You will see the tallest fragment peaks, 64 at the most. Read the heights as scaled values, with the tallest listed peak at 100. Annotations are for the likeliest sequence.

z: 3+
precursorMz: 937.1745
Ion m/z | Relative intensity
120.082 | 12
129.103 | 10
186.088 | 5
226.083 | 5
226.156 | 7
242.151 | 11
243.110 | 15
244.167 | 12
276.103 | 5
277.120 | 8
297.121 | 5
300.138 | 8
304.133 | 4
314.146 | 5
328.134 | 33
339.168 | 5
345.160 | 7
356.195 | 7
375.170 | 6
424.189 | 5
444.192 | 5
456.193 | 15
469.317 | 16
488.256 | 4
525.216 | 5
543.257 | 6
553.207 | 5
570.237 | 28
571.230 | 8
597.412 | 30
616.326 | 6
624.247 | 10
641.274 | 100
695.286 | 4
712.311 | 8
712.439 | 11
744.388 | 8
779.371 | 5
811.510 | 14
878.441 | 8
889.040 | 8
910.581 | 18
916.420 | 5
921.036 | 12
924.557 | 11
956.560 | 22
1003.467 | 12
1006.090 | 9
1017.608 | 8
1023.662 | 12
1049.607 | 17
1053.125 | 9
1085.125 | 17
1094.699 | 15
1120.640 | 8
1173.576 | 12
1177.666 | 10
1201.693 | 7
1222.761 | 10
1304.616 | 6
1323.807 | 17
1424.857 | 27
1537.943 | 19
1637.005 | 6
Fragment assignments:
244.167	y2 +PK
469.317	y4 +PK
597.412	y5 +K
712.439	y6 +D
811.510	y7 +V
910.581	y8 +V
1023.662	y9 +I
1094.699	y10 +A
1222.761	y11 +Q
1323.807	y12 +T
1424.857	y13 +T
1537.943	y14 +L
1637.005	y15 +V
921.036	y17++ +GM(+15.99)
956.560	y18++ +A
1006.090	y19++ +V
1049.607	y20++ +S
1085.125	y21++ +A
1120.640	y22++ +A
1177.666	y23++ +N
328.134	b3 +C(+39.99)AL
456.193	b4 +Q
570.237	b5 +N
641.274	b6 +A
712.311	b7 +A
129.103	y1-H2O
226.156	y2-H2O
889.040	y17-CH4SO++
924.557	y18-CH4SO++
1017.608	y20-CH4SO++
1053.125	y21-CH4SO++
553.207	b5-NH3
624.247	b6-NH3
695.286	b7-NH3
300.138	a3
186.088	int NA
242.151	int LQ
243.110	int QN
276.103	int AGM(+15.99)
304.133	int GM(+15.99)V
314.146	int QNA
356.195	int LQN
375.170	int VAGM(+15.99)
Ranking:
- C(+39.99)ALQNAASVAGM(+15.99)VLTTQAIVVDKPKPK, probability 70%

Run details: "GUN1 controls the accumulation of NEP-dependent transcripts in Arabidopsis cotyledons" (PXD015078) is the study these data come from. The specimen is from Arabidopsis thaliana. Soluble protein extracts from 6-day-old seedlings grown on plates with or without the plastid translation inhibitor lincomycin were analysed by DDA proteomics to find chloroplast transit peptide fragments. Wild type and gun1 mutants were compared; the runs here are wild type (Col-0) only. The digesting enzyme was trypsin. Data acquired on Q Exactive.